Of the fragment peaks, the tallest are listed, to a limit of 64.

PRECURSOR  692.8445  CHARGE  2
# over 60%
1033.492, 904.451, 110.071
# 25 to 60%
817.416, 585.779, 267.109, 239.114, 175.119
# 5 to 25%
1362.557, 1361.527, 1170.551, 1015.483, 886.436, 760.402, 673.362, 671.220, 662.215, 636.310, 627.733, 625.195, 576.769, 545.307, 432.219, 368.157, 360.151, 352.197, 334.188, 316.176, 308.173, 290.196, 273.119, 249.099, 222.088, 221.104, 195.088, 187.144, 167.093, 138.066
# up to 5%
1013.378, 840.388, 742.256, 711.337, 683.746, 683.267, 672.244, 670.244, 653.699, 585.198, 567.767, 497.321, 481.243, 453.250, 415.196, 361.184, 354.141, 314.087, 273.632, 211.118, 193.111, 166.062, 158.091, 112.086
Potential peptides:
#1 ITHESGSQIAADR | very strong, 99%
Molecular formula: C56H93N19O22
Theoretical neutral mass: 1383.6743 Da
Precursor mass error: +0.1 ppm
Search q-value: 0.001
From protein: Type IV pilin N-terminal domain-containing protein (JK351_10340, A0A8T5CZW9)
Location: 76-88
Marked peaks: 110.07 [Imm-H]; 112.09 [Imm-R-NH3]; 158.09 [y1-NH3]; 175.12 [y1]; 187.14 [a2]; 211.12 [int TH-CO]; 221.10 [int TH-H2O]; 239.11 [int TH]; 249.10 [int HE-H2O]; 267.11 [int HE]; 273.12 [y2-NH3]; 334.19 [b3-H2O]; 352.20 [b3]; 354.14 [int HES]; 360.15 [int SGSQ]; 361.18 [y3]; 368.16 [int THE]; 415.20 [y4-NH3]; 432.22 [y4]; 481.24 [b4]; 545.31 [y5]; 576.77 [y11-H2O²⁺]; 585.78 [y11²⁺]; 636.31 [y12²⁺]; 673.36 [y6]; 760.40 [y7]; 817.42 [y8]; 840.39 [b8]; 886.44 [y9-H2O]; 904.45 [y9]; 1015.48 [y10-H2O]; 1033.49 [y10]; 1170.55 [y11]

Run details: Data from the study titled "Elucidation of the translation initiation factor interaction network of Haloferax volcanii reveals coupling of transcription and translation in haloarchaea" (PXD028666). organism=Haloferax volcanii. Recorded for this sample: material: cytoplasmic extract, nickel affinity eluate; extract: His6-tag co-affinity isolation, tryptic digest. The digestion used trypsin. Recorded with HCD fragmentation (instrument: LTQ Orbitrap Velos).